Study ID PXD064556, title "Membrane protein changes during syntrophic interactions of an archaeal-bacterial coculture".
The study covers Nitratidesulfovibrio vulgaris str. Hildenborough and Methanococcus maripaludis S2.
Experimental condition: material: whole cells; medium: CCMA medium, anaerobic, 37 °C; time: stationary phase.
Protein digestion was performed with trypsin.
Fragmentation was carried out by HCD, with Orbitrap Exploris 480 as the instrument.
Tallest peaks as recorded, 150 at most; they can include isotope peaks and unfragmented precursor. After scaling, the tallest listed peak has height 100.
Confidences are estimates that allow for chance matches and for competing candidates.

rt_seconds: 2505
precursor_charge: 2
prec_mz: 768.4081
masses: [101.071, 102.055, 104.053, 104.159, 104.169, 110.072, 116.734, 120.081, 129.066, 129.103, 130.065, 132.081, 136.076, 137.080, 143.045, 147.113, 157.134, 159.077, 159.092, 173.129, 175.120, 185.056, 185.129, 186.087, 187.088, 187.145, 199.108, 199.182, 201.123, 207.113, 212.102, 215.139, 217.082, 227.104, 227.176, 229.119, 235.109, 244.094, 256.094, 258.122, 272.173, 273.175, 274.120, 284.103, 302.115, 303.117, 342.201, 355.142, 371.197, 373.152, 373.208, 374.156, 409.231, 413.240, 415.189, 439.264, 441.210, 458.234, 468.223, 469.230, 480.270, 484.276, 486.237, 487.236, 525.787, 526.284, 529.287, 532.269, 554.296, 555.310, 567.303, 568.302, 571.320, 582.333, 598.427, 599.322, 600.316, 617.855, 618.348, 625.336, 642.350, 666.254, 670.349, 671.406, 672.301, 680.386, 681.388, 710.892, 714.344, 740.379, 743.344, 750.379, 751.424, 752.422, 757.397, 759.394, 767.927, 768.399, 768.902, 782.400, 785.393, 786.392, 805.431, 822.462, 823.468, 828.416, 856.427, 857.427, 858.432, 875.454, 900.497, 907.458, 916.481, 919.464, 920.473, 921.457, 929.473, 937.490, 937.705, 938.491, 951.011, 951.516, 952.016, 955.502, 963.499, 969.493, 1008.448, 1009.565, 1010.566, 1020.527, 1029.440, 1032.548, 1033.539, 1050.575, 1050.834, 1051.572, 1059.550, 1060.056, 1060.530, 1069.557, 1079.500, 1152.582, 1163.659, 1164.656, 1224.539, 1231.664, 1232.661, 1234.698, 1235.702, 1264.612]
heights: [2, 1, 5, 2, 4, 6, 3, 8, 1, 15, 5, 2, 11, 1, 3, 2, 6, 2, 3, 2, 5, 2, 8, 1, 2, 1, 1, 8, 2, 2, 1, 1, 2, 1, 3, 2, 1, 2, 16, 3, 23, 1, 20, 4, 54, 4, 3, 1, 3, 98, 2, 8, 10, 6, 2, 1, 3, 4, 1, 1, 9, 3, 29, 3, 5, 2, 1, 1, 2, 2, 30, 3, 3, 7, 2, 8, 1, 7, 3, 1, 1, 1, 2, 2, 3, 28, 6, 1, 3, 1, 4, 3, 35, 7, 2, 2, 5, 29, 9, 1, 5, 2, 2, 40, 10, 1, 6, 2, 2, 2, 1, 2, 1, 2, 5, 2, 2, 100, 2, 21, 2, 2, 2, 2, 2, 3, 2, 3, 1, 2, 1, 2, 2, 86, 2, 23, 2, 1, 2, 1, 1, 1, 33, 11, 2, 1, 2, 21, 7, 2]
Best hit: DWALLDAALSAHPR (0.99)
Monoisotopic mass: 1534.7892 Da; Bond coverage: 13 of 13; Protein: Dolichyl-phosphate-mannose-protein mannosyltransferase family protein (DVU_1214, Q72CR9); Organism: Nitratidesulfovibrio vulgaris; Neutral mass: 1534.802 Da; Stretches of unproven order: none
What each peak is: 175.120 is y1, 272.173 is y2, 409.231 is y3, 480.270 is y4, 567.303 is y5, 680.386 is y6, 751.424 is y7, 822.462 is y8, 937.490 is y9, 1050.575 is y10, 525.787 is y10++, 1163.659 is y11, 582.333 is y11++, 1234.698 is y12, 617.855 is y12++, 710.892 is y13++, 302.115 is b2, 373.152 is b3, 486.237 is b4, 599.322 is b5, 714.344 is b6, 785.393 is b7, 856.427 is b8, 805.431 is y8-NH3, 1033.539 is y10-NH3, 284.103 is b2-H2O, 355.142 is b3-H2O, 468.223 is b4-H2O, 274.120 is a2, 757.397 is a7, 759.394 is p-H2O++, 157.134 is int. AL-CO, 159.077 is int. SA, 173.129 is int. LS-CO, 185.129 is int. AL, 199.182 is int. LL-CO, 201.123 is int. LS, 227.176 is int. LL, 229.119 is int. LD, 258.122 is int. WA, 342.201 is int. LLD, 371.197 is int. LDAA, 413.240 is int. ALLD, 110.072 is immonium H, 159.092 is immonium W, 273.175 is y2 13C, 303.117 is b2 13C, 374.156 is b3 13C, 487.236 is b4 13C, 526.284 is y10++ 13C, 568.302 is y5 13C, 681.388 is y6 13C, 752.422 is y7 13C, 786.392 is b7 13C, 823.468 is y8 13C, 857.427 is b8 13C, 938.491 is y9 13C, 1051.572 is y10 13C, 1164.656 is y11 13C, 1235.702 is y12 13C